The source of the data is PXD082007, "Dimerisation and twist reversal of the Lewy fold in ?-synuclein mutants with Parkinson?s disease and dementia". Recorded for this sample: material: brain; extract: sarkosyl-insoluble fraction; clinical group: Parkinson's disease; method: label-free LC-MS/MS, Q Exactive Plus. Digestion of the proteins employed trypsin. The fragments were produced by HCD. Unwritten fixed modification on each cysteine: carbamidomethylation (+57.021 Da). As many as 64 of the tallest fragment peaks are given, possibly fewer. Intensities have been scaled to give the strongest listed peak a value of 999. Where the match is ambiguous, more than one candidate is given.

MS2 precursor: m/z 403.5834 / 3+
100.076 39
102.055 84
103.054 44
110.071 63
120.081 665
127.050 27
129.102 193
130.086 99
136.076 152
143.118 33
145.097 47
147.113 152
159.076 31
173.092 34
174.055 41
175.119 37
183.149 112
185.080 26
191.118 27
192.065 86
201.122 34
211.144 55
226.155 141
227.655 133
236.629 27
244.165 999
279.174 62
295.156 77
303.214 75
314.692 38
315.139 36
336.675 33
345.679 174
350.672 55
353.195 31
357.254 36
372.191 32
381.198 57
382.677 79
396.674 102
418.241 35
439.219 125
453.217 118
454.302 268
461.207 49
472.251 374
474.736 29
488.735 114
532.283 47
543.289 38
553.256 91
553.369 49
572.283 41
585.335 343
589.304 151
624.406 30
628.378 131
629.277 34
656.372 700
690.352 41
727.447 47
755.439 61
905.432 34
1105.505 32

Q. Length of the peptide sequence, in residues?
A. Residues: 11.

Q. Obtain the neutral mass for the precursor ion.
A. With 1.00728 as the proton mass, (m/z − 1.00728) × 3 = 1207.728 Da.

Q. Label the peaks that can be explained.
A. y1 +K (147.113), y2 +P (244.165), y4 +PI (454.302), y4 2+ (227.655), y5 +V (553.369), y6 +A (624.406), b4 (472.251), b4 2+ (236.629), b5 +I (585.335), b6 +A (656.372), b7 +V (755.439), y1-H2O (129.102), y1-NH3 (130.086), y2-H2O (226.155), b8-NH3 2+ (418.241), a6 (628.378), a7 (727.447), internal PI-CO (183.149), internal PI (211.144)

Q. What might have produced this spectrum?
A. LRSDIAVPIPK, secure
Another precursor seems to contribute: GDYHRYLAEFATGNDRK (5+), giving y2 (303.214), y4 (532.283), y5 (589.304), b5 (629.277), y6 (690.352), b9 (1105.505)